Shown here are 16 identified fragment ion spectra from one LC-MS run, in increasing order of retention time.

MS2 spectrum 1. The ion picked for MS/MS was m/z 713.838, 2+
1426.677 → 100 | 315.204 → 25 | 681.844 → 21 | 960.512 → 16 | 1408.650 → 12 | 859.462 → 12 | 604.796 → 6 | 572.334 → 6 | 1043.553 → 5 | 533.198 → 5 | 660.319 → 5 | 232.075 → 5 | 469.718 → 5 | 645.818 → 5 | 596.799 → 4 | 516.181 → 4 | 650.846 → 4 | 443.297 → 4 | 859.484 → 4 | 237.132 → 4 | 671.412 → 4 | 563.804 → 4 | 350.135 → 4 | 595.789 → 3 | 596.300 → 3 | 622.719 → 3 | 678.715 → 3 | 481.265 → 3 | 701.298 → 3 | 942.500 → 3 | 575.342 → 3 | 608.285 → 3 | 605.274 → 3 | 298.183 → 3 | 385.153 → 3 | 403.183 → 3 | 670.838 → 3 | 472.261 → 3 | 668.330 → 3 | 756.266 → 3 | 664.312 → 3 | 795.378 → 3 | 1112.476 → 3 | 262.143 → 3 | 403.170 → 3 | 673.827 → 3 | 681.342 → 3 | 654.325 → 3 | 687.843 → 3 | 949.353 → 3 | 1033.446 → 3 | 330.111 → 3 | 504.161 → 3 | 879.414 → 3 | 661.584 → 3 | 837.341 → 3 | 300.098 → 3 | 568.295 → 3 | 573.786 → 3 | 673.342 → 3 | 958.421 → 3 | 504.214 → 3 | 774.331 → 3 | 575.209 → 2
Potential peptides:
#1 M(ox)ATM(ox)TGMVEKPAK [0.99]
Labelled peaks: y3+ +PAK 315.204; y4+ +K 443.297; y5+ +E 572.334; y6+ +V 671.412; y8+ +GM 859.462; y9+ +T 960.512; y11++ +TM(ox) 604.796; b7+ 756.266; b10+ +VEK 1112.476; b11++ +P 605.274; y9-H2O+ 942.500; y10-CH4SO+ 1043.553; y11-H2O++ 595.789; y11-NH3++ 596.300; b8-H2O+ 837.341; precursor+ 1426.677; int TM(ox)T 350.135; y11-NH3++ M+1 596.799

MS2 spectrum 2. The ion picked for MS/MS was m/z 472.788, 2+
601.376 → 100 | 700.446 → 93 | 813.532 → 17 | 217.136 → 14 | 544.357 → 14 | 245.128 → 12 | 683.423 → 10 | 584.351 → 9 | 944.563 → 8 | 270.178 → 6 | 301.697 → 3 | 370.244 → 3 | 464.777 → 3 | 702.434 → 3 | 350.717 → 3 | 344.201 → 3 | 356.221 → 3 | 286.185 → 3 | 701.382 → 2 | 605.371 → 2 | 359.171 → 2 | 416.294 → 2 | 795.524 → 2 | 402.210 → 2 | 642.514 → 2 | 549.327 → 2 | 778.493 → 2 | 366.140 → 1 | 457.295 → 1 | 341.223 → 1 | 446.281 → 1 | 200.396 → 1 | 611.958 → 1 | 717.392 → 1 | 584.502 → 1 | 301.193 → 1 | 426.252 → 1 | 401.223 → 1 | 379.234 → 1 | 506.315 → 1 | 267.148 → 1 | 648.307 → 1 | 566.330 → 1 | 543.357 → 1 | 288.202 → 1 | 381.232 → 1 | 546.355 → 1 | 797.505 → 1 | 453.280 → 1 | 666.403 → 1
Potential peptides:
#1 MLVGAGLKR [0.99]
Labelled peaks: y3+ +LKR 416.294; y5+ +AG 544.357; y6+ +G 601.376; y6++ 301.193; y7+ +V 700.446; y8+ +L 813.532; b2+ +ML 245.128; b3+ +V 344.201; b4+ +G 401.223; y2-NH3+ 286.185; y6-NH3+ 584.351; y7-NH3+ 683.423; a2+ 217.136; int AGLK 370.244

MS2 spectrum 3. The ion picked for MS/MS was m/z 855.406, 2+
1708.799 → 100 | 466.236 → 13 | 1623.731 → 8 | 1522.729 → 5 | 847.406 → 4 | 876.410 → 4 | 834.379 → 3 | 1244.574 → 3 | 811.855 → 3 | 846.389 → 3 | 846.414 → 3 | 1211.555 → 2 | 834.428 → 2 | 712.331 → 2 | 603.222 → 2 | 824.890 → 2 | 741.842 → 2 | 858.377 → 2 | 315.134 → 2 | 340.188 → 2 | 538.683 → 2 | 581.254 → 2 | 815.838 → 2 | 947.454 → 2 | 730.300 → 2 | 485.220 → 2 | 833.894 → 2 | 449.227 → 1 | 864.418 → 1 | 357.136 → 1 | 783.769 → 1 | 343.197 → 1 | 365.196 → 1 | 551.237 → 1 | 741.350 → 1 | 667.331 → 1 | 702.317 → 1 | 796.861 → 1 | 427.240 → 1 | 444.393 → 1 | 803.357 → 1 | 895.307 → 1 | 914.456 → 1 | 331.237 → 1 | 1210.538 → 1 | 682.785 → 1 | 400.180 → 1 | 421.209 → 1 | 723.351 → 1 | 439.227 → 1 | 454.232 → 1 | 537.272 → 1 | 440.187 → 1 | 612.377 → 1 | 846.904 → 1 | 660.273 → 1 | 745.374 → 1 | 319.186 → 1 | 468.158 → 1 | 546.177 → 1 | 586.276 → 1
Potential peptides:
#1 VGAHTPAEAPPTGFDDK [0.90]
Labelled peaks: y5+ 581.254; y8+ +PPT 876.410; y9+ +A 947.454; y12+ +PAE 1244.574; y14++ +HT 741.842; b4+ 365.196; b5+ +T 466.236; b14++ 667.331; y16-H2O++ 796.861; b8-H2O+ 745.374; precursor-H2O++ 846.414; precursor-NH3++ 846.904

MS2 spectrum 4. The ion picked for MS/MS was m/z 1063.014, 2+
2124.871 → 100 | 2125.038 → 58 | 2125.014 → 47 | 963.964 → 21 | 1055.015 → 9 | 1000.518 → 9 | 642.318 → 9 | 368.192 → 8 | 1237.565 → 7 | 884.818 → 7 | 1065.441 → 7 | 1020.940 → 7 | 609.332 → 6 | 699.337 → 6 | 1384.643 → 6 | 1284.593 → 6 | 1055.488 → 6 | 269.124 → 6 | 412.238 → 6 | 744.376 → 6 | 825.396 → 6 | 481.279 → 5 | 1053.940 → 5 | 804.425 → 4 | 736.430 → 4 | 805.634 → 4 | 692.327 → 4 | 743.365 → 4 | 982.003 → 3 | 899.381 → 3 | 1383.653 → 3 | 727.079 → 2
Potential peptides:
#1 AQPAIQDASQDSAVTPSPADR [0.90]
Labelled peaks: y6+ 642.318; y7+ +T 743.365; b4+ 368.192; b5+ +I 481.279; b6+ +Q 609.332; y14-H2O+ 1383.653; y14-H2O++ 692.327; precursor+ 2125.014

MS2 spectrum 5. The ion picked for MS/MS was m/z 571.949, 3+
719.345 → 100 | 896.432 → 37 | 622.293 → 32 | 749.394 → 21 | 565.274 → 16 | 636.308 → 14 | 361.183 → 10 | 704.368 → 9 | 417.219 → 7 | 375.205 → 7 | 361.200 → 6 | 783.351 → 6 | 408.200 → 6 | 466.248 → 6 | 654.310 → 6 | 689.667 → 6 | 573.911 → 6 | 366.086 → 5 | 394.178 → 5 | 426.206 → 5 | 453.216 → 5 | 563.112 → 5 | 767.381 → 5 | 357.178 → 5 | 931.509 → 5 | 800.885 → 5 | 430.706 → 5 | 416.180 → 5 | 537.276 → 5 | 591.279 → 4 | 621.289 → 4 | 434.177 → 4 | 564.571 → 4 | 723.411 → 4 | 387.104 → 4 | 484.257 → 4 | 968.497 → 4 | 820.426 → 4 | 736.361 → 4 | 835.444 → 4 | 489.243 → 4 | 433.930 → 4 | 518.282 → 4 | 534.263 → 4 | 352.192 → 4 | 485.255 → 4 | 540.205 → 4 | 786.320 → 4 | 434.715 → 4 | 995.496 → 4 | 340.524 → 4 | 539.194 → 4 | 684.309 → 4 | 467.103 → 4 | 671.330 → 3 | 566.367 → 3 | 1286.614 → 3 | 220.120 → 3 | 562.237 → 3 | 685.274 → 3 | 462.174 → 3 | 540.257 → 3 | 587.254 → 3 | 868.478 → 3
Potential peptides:
#1 LENAHAIM(ox)VPGGFGER [0.99]
Labelled peaks: y3+ +GER 361.183; y6+ +GGF 622.293; y7+ +P 719.345; y12+ 1286.614; y14++ +NA 736.361; y15++ +E 800.885; b3+ +LEN 357.178; b5+ +AH 565.274; b6+ +A 636.308; b7+ +I 749.394; b7++ 375.205; b8+ +M(ox) 896.432; b9+ +V 995.496; b9-H2O++ 489.243; a5+ 537.276

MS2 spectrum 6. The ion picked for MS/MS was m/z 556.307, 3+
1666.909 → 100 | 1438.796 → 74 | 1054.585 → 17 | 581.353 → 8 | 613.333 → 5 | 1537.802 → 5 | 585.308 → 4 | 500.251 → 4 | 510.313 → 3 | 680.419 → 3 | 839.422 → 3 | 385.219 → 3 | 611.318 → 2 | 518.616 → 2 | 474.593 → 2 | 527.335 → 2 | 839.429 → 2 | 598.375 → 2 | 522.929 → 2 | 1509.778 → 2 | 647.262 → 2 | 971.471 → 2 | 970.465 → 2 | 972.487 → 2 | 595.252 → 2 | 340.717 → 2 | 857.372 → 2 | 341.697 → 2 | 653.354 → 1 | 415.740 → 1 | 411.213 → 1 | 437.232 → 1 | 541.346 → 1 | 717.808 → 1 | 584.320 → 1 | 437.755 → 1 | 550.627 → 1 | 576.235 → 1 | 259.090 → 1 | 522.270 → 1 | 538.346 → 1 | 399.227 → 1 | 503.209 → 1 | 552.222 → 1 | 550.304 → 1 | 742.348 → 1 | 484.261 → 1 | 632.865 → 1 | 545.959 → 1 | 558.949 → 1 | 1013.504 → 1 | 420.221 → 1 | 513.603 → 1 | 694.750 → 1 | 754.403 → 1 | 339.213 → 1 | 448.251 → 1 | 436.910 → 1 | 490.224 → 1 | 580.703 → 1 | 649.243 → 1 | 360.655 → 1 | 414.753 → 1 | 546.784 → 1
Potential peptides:
#1 IDLRDPEMVAVRPR [0.99]
Labelled peaks: y4+ 527.335; y5+ +A 598.375; y7++ +MV 414.753; y9+ +PE 1054.585; y10++ +D 585.308; y12+ +LR 1438.796; y13+++ +D 518.616; b5+ 613.333; b7+ +PE 839.429; b7++ 420.221; b8+ +M 970.465; y4-NH3+ 510.313; y5-NH3+ 581.353; y6-NH3+ 680.419; y6-NH3++ 340.717; b7-H2O++ 411.213; b11-H2O++ 611.318; precursor-H2O+++ 550.304; precursor-NH3+++ 550.627; precursor+ 1666.909; int DLR 385.219; int DLRD 500.251; b8+ M+1 971.471

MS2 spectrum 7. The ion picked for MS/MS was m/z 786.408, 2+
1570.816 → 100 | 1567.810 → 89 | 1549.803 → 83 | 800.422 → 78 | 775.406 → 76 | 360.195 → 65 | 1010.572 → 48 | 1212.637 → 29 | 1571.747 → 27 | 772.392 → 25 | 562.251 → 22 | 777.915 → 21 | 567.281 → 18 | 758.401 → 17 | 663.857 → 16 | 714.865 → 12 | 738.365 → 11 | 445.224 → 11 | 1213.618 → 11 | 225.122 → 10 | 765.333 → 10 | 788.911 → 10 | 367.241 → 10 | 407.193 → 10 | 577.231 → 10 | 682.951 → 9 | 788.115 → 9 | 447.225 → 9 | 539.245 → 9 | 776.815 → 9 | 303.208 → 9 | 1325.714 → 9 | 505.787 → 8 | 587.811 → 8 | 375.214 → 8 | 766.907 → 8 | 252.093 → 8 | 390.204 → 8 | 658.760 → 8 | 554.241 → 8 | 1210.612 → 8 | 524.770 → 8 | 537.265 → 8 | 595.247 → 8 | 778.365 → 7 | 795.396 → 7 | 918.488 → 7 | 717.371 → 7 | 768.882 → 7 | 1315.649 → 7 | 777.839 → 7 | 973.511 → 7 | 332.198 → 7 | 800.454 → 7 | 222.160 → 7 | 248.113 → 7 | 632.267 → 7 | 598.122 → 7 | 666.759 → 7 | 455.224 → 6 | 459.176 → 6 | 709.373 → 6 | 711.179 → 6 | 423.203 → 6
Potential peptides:
#1 M(ox)VLSDPLPGETQIR [0.90]
Labelled peaks: y7+ 800.422; y9+ +PL 1010.572; y9++ 505.787; y11+ +SD 1212.637; y12+ +L 1325.714; b3+ +M(ox)VL 360.195; b4+ +S 447.225; b5+ +D 562.251; b7+ +PL 772.392; a3+ 332.198

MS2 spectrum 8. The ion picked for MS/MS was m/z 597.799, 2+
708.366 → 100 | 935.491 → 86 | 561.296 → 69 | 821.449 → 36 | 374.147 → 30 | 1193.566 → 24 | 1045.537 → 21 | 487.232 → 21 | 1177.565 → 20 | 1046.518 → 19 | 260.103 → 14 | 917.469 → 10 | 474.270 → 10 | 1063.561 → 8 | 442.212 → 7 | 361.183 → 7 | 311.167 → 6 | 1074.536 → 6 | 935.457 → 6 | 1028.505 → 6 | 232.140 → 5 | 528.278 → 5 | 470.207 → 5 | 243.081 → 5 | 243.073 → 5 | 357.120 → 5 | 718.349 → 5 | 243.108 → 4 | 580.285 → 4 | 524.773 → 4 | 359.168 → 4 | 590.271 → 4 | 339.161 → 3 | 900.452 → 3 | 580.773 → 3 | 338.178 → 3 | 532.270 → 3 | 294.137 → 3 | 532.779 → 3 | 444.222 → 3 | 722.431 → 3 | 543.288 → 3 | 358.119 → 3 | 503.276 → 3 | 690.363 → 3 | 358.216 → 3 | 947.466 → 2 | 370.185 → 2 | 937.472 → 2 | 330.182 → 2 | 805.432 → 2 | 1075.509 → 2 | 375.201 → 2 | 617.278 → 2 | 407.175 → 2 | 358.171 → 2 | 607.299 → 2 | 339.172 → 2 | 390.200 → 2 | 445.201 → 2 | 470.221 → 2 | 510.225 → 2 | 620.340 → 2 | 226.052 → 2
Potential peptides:
#1 MQNLFSLEGR [0.99]
Labelled peaks: y2+ +GR 232.140; y3+ +E 361.183; y4+ +L 474.270; y5+ +S 561.296; y6+ +F 708.366; y7+ +L 821.449; y8+ +N 935.491; y9+ +Q 1063.561; y9++ 532.270; b2+ +MQ 260.103; b3+ +N 374.147; b4+ +L 487.232; y5-H2O+ 543.288; y6-H2O+ 690.363; y8-H2O+ 917.469; y9-H2O+ 1045.537; y9-NH3+ 1046.518; b2-NH3+ 243.081; b3-NH3+ 357.120; b4-NH3+ 470.207; b5-NH3+ 617.278; int QN 243.108; int NLF 375.201

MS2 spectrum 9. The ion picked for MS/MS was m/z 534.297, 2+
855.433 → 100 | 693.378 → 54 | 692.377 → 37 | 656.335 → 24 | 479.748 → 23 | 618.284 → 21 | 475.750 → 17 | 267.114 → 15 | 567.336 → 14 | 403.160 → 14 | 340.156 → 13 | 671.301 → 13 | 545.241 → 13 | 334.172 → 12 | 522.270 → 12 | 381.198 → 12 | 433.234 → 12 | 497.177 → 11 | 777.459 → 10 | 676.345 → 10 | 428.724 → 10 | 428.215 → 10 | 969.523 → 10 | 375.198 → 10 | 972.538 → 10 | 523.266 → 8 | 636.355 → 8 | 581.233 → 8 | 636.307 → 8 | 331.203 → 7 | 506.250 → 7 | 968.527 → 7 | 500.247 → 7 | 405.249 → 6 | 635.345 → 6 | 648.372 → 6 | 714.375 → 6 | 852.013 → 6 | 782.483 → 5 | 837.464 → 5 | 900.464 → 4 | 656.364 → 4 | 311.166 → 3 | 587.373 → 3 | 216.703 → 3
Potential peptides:
#1 VLYGLFEAR [0.99]
Labelled peaks: y3+ +EAR 375.198; y4+ +F 522.270; y5+ +L 635.345; y6+ +G 692.377; y7+ +Y 855.433; y7++ 428.215; y8+ +L 968.527; y8-H2O++ 475.750

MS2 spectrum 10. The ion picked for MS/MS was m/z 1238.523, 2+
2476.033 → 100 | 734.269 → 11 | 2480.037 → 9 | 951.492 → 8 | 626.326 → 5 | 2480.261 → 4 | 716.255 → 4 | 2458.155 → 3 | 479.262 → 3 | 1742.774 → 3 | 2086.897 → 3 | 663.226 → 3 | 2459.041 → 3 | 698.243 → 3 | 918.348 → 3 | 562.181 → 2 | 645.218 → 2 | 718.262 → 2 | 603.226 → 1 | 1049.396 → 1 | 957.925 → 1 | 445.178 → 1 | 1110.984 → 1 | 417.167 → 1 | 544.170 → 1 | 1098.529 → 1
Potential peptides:
#1 EEMGDTAPSMEEAM(ox)PEVFGQFK [0.90]
Labelled peaks: y4+ 479.262; y5+ +F 626.326; y8+ +PEV 951.492; y9+ +M(ox) 1098.529; y15+ 1742.774; y17++ +TA 957.925; y19+ +GD 2086.897; b5+ 562.181; b6+ +T 663.226; b7+ +A 734.269; b9+ +PS 918.348; b10+ +M 1049.396; b5-H2O+ 544.170; b6-H2O+ 645.218; b7-H2O+ 716.255; precursor+ 2476.033; int PSME 445.178

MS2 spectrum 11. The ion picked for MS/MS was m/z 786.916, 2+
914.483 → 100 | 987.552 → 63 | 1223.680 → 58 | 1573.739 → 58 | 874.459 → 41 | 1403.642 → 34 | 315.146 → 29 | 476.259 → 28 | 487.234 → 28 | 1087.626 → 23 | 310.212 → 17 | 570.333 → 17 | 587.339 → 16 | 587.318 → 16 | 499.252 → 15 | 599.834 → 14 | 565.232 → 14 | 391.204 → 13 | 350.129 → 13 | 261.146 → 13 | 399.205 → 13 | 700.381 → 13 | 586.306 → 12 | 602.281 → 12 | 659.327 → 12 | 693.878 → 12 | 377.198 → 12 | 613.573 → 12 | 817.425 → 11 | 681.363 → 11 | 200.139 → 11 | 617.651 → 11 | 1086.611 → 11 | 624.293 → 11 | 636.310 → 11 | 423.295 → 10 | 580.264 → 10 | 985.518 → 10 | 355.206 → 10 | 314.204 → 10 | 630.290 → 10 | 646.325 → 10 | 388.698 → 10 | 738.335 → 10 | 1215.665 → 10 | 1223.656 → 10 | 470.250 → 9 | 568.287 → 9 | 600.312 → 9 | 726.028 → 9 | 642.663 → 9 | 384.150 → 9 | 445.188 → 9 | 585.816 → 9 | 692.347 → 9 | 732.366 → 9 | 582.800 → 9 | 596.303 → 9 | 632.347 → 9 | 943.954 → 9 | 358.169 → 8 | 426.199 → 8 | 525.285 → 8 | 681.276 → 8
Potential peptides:
#1 TAWQVLGNQVVMAR [0.90]
Labelled peaks: y3+ +MAR 377.198; y4+ +V 476.259; y7+ +NQV 817.425; y8+ +G 874.459; y9+ +L 987.552; y10+ +V 1086.611; b4+ 487.234; b5+ +V 586.306; b5-H2O+ 568.287; b6-H2O+ 681.363

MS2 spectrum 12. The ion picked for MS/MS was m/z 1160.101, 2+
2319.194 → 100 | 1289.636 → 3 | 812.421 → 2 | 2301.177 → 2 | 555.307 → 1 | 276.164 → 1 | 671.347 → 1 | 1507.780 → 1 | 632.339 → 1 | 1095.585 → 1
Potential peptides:
#1 LNVEVDAAPTVDLNHVLNETR [0.90]
Labelled peaks: y2+ +TR 276.164; y5+ +LNE 632.339; y9+ 1095.585; y13+ 1507.780; b5+ 555.307; b8+ +DAA 812.421; precursor+ 2319.194

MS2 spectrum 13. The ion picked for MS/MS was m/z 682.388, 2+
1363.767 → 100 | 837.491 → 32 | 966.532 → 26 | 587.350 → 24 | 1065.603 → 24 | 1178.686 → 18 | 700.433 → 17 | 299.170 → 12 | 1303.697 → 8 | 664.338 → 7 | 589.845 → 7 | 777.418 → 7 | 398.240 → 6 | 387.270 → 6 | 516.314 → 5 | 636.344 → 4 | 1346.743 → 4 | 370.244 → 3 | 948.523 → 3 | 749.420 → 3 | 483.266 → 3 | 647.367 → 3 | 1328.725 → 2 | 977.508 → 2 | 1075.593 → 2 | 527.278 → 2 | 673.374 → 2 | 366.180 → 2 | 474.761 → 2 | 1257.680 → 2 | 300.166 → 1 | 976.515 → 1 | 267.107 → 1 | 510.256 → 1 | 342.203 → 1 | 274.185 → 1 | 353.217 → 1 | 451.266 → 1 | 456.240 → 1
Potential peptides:
#1 ANLVEHIAELVR [0.99]
Labelled peaks: y2+ +VR 274.185; y3+ +L 387.270; y4+ +E 516.314; y5+ +A 587.350; y6+ +I 700.433; y7+ +H 837.491; y8+ +E 966.532; y9+ +V 1065.603; y10+ +L 1178.686; y10++ 589.845; b3+ +ANL 299.170; b4+ +V 398.240; b5+ +E 527.278; b6+ +H 664.338; b7+ +I 777.418; b9+ +AE 977.508; y3-NH3+ 370.244; y6-NH3++ 342.203; y8-H2O+ 948.523; y8-H2O++ 474.761; b5-NH3+ 510.256; a6+ 636.344; precursor-H2O++ 673.374; precursor+ 1363.767; int EH 267.107; int NLVE 456.240

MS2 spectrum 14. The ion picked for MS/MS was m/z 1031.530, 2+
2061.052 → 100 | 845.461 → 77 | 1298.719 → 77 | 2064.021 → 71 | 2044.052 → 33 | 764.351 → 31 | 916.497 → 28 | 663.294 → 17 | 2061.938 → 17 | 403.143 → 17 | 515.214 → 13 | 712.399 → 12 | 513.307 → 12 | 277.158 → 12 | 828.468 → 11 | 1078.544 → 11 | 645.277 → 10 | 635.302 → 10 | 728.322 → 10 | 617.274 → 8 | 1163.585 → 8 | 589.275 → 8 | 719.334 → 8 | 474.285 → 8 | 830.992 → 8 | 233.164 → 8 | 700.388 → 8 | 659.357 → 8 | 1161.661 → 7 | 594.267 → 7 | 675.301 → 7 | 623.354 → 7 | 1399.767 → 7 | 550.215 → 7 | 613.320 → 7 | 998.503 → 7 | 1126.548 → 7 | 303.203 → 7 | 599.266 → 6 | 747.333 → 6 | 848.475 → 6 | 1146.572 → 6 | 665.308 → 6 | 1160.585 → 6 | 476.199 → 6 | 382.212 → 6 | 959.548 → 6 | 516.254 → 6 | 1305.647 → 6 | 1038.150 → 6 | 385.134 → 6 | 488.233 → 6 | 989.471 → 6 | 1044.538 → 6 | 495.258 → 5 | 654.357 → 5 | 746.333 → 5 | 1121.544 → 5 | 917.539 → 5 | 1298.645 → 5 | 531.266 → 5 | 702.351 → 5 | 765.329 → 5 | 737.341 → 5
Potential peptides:
#1 ADSEIFTPTAIAPQFVQAR [0.90]
Labelled peaks: y7+ 845.461; y8+ +A 916.497; y12+ 1298.719; y13+ +T 1399.767; y13++ 700.388; b4+ 403.143; b6+ +IF 663.294; b7+ +T 764.351; b11+ 1146.572; b4-H2O+ 385.134; b7-H2O+ 746.333; a6+ 635.302

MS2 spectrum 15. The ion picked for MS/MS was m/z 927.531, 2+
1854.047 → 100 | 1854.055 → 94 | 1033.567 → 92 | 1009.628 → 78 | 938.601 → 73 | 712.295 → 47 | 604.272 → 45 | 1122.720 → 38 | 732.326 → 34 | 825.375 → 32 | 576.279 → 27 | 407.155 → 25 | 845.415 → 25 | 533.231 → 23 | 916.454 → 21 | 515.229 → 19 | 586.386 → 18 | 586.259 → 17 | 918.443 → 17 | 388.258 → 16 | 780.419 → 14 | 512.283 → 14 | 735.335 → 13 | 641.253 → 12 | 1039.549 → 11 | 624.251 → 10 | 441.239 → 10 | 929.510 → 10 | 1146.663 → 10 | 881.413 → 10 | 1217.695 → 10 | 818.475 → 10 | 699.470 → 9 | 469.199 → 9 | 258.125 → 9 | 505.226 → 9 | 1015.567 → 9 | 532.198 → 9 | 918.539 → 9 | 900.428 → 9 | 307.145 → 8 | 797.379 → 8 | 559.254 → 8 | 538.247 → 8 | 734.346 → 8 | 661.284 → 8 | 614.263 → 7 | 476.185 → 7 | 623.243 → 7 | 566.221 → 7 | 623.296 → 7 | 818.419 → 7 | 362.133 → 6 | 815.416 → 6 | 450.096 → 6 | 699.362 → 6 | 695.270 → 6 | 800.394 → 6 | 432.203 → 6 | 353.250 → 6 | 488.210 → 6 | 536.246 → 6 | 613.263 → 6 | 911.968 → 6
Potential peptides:
#1 AFGEGAAQLAPAALVVGIAK [0.90]
Labelled peaks: y4+ 388.258; y6+ +VV 586.386; y7+ +L 699.470; y10+ +PAA 938.601; y11+ +A 1009.628; y12+ +L 1122.720; y18++ 818.475; b6+ 533.231; b7+ +A 604.272; b8+ +Q 732.326; b9+ +L 845.415; b10+ +A 916.454; b3-H2O+ 258.125; b6-H2O+ 515.229; b7-H2O+ 586.259; a7+ 576.279; precursor-H2O++ 918.539; precursor+ 1854.047

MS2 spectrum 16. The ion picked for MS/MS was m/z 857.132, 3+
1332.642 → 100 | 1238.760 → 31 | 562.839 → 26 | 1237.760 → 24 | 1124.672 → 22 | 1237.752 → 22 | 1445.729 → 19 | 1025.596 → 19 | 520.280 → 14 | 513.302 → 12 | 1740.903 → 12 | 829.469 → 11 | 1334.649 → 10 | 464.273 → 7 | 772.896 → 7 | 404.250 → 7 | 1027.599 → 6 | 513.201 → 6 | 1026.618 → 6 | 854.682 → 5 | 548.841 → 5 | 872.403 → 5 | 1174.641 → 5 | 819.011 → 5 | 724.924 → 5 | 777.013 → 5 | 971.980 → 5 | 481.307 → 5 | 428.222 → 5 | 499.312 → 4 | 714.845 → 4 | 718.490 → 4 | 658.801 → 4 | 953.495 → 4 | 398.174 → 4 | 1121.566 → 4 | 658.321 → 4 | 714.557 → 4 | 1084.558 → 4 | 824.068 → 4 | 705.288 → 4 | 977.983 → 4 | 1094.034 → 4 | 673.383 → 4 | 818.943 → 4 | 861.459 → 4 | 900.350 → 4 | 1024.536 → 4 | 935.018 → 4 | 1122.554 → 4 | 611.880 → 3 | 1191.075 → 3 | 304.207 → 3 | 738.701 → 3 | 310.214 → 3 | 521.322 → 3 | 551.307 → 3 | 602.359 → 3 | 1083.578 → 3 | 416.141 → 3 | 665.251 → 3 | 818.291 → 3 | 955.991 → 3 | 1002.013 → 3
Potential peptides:
#1 KYDLPVLPVVLPNGEDPATFTVGK [0.90]
Labelled peaks: y4+ 404.250; y11+ 1121.566; y13+ +PN 1332.642; y14+ +L 1445.729; y15++ +V 772.896; y17+ +PV 1740.903; b4+ 520.280; b7+ +PVL 829.469; b9+ +PV 1025.596; b9++ 513.302; b10+ +V 1124.672; b10++ 562.839; b11+ +L 1237.752; b13++ +PN 724.924; b20++ 1083.578; y13-NH3++ 658.321; y14-NH3++ 714.845; b22-H2O++ 1174.641; int LPV 310.214; int NGED 416.141; b11+ M+1 1238.760

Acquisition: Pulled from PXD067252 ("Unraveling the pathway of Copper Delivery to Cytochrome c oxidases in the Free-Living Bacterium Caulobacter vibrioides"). Species of origin: Caulobacter vibrioides NA1000. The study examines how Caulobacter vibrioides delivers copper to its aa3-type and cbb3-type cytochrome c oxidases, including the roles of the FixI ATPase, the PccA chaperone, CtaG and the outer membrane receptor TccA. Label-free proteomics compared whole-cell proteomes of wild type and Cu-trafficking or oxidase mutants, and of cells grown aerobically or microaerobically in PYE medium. Conditions of this sample: strain: NA1000; material: whole cells. Proteins were digested with trypsin. Recorded on timsTOF Pro.